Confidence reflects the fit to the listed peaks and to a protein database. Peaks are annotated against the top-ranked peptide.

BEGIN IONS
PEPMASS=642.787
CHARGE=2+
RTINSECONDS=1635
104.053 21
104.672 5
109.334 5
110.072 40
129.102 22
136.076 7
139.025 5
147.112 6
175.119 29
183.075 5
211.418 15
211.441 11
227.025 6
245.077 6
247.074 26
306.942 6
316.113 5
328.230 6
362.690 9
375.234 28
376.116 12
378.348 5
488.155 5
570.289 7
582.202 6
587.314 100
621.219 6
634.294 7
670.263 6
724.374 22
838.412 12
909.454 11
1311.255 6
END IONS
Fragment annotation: 175.119 (y1), 375.234 (y3), 587.314 (y5), 724.374 (y6), 362.690 (y6++), 838.412 (y7), 909.454 (y8), 247.074 (b2), 376.116 (b3), 570.289 (y5-NH3), 245.077 (int DE), 316.113 (int DEA), 104.053 (imm. M), 110.072 (imm. H)
Candidates:
- MDEANHPDSIR [0.99]
Modified residues: none
Molecular formula: C51H81N17O20S
Calculated mass: 1283.5564 Da
Share of listed intensity explained: 70%
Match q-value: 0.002
Neutral mass: 1283.559 Da

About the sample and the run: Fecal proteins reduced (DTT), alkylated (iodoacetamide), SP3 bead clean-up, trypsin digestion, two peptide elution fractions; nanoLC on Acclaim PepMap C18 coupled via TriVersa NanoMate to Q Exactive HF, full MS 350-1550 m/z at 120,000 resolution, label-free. Cleaved with trypsin. The measurements were made on Q Exactive HF.